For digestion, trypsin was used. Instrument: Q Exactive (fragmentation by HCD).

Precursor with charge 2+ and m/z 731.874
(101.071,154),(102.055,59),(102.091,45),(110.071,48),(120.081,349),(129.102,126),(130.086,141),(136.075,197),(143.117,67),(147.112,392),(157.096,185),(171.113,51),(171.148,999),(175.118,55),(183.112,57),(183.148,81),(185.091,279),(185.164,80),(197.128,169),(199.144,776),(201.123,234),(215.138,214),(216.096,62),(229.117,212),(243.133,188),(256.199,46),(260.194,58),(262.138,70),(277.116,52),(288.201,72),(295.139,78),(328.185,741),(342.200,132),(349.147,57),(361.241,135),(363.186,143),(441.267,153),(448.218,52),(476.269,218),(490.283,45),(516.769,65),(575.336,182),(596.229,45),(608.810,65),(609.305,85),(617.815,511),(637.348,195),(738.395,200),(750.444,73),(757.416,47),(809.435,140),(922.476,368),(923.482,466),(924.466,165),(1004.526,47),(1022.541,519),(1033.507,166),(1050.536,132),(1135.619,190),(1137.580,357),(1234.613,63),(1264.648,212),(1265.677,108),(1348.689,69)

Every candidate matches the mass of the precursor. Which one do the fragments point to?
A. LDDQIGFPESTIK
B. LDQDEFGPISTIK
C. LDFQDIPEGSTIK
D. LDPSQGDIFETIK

D. Count of matched b and y ions: 6 for A, 6 for B, 6 for C and 12 for D.

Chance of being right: 99%
Peak identities:
  617.82 y11++
  147.11 y1+
  922.48 y8+
  1137.58 y10+
  120.08 imm. F
  201.12 a2+
  229.12 b2+
  637.35 y5+
  1033.51 y9-NH3+
  101.07 imm. Q
  130.09 y1-NH3+
  361.24 y3+
  1050.54 y9+
  129.10 y1-H2O+
  609.31 y11-NH3++
  750.44 y6+
  608.81 y11-H2O++
  516.77 y9-H2O++
  1234.61 y11+
  102.06 imm. E
  260.19 y2+
  490.28 y4+